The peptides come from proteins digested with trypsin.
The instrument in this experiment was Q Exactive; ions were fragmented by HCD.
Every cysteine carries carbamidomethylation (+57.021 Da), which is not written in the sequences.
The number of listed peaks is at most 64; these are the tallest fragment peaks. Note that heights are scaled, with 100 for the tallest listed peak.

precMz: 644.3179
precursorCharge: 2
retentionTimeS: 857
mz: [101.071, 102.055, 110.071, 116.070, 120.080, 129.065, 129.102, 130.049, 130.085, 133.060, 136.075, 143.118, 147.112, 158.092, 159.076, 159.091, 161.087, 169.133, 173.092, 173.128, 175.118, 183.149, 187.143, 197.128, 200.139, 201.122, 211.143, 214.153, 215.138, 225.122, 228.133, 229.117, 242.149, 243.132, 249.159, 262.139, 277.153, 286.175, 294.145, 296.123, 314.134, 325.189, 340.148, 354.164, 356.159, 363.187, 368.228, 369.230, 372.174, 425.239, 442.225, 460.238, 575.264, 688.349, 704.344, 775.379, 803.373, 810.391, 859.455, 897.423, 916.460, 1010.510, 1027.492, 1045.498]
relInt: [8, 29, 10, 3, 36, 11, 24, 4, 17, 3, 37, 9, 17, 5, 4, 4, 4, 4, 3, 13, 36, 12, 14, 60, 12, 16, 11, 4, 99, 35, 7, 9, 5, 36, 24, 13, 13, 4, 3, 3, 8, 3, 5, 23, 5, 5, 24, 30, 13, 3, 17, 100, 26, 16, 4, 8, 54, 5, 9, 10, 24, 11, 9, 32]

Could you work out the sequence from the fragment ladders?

The precursor, m/z 644.3179 with charge state 2+, has neutral mass 1286.621 Da.

y-ion ladder, read starting at the C-terminus, from H2O plus a proton (19.018):
y1 147.112: +128.094 = K
y2 262.139: +115.027 = D
y3 363.187: +101.048 = T
y4 460.238: +97.051 = P
y5 575.264: +115.026 = D
y6 688.349: +113.085 = L/I
y7 803.373: +115.024 = D
y8 916.460: +113.087 = L/I
y9 1045.498: +129.038 = E
Beyond the last y ion, up to the whole peptide (MH+): 242.13 = maybe E + L/I, or K + N; order not shown

From the N-terminus, the b series, with one proton (1.007) as its origin:
b2 243.132: +242.125 = maybe E + L/I, or K + N; order not shown
b3 372.174: +129.042 = E

Together the steps give (242.125 Da)ELDLDPTDK, with each open stretch written as its mass. Each L may be isoleucine.

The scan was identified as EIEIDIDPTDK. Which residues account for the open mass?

The gap of 242.125 is EI, calculated 242.127.
Its calculated mass is 1286.624 Da, and the precursor gives 1286.621.

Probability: 0.99
Labelled peaks: 460.238 = y4 | 215.138 = a2 | 803.373 = y7 | 243.132 = b2 | 225.122 = b2-H2O | 1045.498 = y9 | 102.055 = a1 | 575.264 = y5 | 129.102 = y1-H2O | 916.460 = y8 | 354.164 = b3-H2O | 147.112 = y1 | 442.225 = y4-H2O | 130.085 = y1-NH3 | 688.349 = y6 | 201.122 = int(ID-CO) | 372.174 = b3 | 262.139 = y2 | 1027.492 = y9-H2O | 229.117 = int(ID) | 314.134 = int(DPT) | 363.187 = y3 | 810.391 = b7-H2O | 296.123 = int(DPT-H2O)